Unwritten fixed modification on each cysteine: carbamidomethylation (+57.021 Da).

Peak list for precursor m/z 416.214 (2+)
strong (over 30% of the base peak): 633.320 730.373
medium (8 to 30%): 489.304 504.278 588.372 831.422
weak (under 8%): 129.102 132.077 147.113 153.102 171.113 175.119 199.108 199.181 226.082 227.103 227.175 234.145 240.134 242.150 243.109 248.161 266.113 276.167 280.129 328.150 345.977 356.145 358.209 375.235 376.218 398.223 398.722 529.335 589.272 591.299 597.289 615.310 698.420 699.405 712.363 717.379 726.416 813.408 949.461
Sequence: TPET(+27.99)SIR, moderate
Neutral mass: 830.413 Da
Peak assignments:
y(1) 175.119
y(3) 375.235
y(4) 504.278
y(5) 633.320
y(6) 730.373
b(2) 199.108
b(3) 328.150
y(3)-NH3 358.209
y(5)-H2O 615.310
y(6)-H2O 712.363
a(2) 171.113
precursor 831.422
internal-PE 227.103
internal-PET(+27.99) 356.145

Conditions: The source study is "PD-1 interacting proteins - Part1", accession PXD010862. The material is from Mus musculus. Protease used: trypsin. Instrument used: Orbitrap Fusion Lumos. The peak lists were processed by MaxQuant, which moves fragments of known charge to their 1+ m/z.